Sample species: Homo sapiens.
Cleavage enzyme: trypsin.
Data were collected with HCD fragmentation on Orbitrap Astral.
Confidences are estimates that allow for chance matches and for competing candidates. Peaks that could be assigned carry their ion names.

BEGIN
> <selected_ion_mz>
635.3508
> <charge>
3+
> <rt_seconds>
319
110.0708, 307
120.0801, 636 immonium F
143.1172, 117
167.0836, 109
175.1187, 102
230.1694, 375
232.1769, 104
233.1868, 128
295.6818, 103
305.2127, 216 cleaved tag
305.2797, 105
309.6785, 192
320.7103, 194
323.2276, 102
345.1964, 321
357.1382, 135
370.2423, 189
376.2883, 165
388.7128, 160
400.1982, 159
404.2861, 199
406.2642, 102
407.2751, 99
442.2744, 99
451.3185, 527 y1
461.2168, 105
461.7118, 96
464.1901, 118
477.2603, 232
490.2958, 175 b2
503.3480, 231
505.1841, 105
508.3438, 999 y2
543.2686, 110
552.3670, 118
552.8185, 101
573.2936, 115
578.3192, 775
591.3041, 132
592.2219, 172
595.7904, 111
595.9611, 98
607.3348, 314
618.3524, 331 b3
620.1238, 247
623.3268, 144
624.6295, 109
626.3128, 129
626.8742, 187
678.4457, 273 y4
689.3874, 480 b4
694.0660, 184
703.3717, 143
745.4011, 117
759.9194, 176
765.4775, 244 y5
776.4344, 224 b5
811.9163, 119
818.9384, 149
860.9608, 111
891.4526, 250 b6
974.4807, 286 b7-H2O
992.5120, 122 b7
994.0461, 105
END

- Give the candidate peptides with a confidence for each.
  (tmtpro)-ANQASDTFSGIGK(tmtpro)
Estimated confidence: secure, 99%

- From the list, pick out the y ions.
  y1, y2, y4 and y5.

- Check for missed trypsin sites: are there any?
  No.

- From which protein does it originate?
  Adipogenesis regulatory factor (ADIRF, Q15847), residues 58 to 70.